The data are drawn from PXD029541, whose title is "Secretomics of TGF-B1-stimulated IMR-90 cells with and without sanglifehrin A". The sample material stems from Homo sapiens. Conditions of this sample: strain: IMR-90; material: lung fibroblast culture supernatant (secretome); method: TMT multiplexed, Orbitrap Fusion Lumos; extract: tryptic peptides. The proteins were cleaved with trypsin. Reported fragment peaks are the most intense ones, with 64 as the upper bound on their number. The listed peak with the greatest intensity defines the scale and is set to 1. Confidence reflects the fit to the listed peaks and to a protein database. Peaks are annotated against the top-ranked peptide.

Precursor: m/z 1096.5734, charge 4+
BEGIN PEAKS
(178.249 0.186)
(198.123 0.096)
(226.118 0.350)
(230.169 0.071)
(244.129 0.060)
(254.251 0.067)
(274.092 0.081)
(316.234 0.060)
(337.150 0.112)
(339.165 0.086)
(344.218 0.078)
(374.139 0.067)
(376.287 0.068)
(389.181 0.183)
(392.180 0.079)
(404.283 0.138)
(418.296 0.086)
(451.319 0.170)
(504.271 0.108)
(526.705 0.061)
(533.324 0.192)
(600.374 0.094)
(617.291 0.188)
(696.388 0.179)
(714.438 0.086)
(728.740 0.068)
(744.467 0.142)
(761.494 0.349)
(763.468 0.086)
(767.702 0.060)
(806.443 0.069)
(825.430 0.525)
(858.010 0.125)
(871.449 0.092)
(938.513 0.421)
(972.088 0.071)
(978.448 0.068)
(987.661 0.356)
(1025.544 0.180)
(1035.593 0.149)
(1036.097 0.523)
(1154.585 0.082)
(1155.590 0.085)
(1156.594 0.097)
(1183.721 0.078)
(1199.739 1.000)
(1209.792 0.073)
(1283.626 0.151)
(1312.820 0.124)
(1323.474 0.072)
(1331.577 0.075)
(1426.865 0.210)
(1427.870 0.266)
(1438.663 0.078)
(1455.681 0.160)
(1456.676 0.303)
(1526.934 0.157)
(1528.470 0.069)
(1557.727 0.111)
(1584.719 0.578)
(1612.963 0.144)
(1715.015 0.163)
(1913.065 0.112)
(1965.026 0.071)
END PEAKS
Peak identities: 451.32: y1 | 761.49: y4 | 987.66: y6 | 1199.74: y8 | 600.37: y8²⁺ | 1312.82: y9 | 1426.87: y10 | 763.47: y11²⁺ | 1612.96: y12 | 1035.59: y17²⁺ | 404.28: b1 | 533.32: b2 | 696.39: b3 | 825.43: b4 | 938.51: b5 | 1025.54: b6 | 1154.59: b7 | 1283.63: b8 | 1455.68: b10 | 1584.72: b11 | 744.47: y4-NH3 | 376.29: a1 | 198.12: internal PQ-CO | 226.12: internal PQ | 389.18: internal PQY | 392.18: internal YLD | 617.29: internal PQYLD | 1155.59: b7 iso1 | 1156.59: b7 iso2 | 1427.87: y10 iso1
Potential peptides: {"(tmtpro)-VEYELSEEGDEPQYLDLPSTATSVNIPDLLPGRK(tmtpro)": "99%"}
Mods: a TMTpro tag on the N-terminus and a TMTpro tag on K34
Elemental formula: C182[13C]14H310N42[15N]4O66
Mass error: -0.5 ppm
Bond coverage: 19 of 33
Protein match: Fibronectin (FN1, P02751)
Residues: 752-785
Observed mass: 4382.264 Da
Residues whose order the peaks leave open: G9-D10, P12-L17, P18-T22, P27-D28, P31-R33